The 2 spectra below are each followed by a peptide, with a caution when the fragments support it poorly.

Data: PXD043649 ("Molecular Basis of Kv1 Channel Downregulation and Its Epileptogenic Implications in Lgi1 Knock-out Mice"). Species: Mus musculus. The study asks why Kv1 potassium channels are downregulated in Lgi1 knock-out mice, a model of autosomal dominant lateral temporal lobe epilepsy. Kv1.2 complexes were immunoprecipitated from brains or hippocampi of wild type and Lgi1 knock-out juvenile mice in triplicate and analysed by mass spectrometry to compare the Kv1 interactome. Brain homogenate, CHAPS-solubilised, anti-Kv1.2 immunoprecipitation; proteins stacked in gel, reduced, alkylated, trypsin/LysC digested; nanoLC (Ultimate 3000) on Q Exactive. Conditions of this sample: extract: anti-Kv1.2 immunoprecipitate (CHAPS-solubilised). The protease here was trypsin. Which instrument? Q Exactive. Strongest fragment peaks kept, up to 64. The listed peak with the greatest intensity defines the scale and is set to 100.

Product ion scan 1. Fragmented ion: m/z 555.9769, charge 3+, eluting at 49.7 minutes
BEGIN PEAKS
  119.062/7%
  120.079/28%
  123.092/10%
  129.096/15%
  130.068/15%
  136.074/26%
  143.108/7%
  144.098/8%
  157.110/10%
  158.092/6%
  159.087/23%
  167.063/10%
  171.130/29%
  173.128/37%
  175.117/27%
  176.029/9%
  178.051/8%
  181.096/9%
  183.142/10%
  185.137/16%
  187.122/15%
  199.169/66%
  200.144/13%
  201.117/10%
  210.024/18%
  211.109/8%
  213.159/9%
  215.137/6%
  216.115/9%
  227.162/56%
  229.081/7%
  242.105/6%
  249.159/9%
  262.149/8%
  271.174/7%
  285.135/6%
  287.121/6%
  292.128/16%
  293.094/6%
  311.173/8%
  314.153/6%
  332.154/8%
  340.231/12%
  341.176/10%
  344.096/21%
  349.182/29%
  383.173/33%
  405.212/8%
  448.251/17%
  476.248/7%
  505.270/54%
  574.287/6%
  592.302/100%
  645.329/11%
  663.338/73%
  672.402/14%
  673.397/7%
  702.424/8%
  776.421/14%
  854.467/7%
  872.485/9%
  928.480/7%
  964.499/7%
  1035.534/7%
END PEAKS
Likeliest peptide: LLIYQASTLASGVSSR - 0.75; else other - 0.25
Peaks accounted for: y_1 at 175.117 | y_2 at 262.149 | y_3 at 349.182 | y_4 at 448.251 | y_5 at 505.270 | y_6 at 592.302 | y_7 at 663.338 | y_8 at 776.421 | y_10 at 964.499 | y_11 at 1035.534 | y_1-NH3 at 158.092 | y_3-NH3 at 332.154 | y_4-NH3²⁺ at 216.115 | y_6-H2O at 574.287 | y_7-H2O at 645.329 | b_8-H2O at 872.485 | int IYQ at 405.212 | int IYQA at 476.248 | immonium Y at 136.074

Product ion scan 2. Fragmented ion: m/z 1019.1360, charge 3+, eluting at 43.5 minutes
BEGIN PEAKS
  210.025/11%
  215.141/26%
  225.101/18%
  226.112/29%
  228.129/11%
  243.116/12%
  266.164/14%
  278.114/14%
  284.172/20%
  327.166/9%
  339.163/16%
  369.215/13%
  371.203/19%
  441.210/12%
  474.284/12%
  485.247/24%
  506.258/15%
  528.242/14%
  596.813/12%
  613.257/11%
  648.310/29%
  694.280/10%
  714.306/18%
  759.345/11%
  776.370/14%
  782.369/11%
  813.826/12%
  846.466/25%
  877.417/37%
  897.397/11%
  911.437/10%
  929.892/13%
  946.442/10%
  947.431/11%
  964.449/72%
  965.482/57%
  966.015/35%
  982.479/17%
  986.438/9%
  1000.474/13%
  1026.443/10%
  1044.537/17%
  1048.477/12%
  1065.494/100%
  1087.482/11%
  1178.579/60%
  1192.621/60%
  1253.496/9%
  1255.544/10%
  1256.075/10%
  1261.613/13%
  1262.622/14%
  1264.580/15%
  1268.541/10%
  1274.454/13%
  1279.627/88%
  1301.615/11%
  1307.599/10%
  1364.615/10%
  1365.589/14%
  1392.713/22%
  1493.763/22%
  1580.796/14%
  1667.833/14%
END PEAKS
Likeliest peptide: TPQNSADC[Carbamidomethyl]TYHLSSTLTLTSTQYNSHK - 0.75; else other - 0.25
Peaks accounted for: y_2 at 284.172 | y_3 at 371.203 | y_4 at 485.247 | y_5 at 648.310 | y_6 at 776.370 | y_7 at 877.417 | y_8 at 964.449 | y_9 at 1065.494 | y_10 at 1178.579 | y_11 at 1279.627 | y_12 at 1392.713 | y_13 at 1493.763 | y_14 at 1580.796 | y_15 at 1667.833 | y_22²⁺ at 1264.580 | b_3 at 327.166 | b_4 at 441.210 | b_5 at 528.242 | b_7 at 714.306 | y_2-H2O at 266.164 | y_6-NH3 at 759.345 | y_8-H2O at 946.442 | y_9-NH3 at 1048.477 | y_11-H2O at 1261.613 | y_22-NH3²⁺ at 1256.075 | int TL at 215.141 | int YN at 278.114 | int PQNSAD at 613.257 | y_11-H2O+i at 1262.622